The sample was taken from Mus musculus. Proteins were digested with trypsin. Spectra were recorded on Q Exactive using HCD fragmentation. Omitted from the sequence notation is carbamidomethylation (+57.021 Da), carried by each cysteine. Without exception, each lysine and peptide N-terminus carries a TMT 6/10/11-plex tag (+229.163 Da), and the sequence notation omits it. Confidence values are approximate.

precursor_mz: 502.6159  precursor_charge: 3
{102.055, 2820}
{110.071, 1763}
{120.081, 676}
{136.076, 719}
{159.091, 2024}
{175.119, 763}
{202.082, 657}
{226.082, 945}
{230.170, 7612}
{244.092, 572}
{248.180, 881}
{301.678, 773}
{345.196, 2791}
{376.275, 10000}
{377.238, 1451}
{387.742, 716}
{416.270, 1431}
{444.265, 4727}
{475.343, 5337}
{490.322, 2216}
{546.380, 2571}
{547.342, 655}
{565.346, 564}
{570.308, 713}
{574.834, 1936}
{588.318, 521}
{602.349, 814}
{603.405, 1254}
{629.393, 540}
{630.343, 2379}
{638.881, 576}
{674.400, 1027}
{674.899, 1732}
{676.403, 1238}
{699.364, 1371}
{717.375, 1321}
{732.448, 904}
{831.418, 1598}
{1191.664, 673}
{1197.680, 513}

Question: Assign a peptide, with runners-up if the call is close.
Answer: DVWSNEAVK - 99%

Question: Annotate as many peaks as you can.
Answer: y1 376.275; cleaved tag 230.170; y2 475.343; b2 444.265; E immonium 102.055; b1 345.196; y3 546.380; b3 630.343; W immonium 159.091; b5 831.418; a2 416.270; b4-H2O 699.364; b4 717.375; int. NE-H2O 226.082; a3 602.349; int. SN 202.082; int. NE 244.092

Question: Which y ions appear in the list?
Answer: y1, y2 and y3.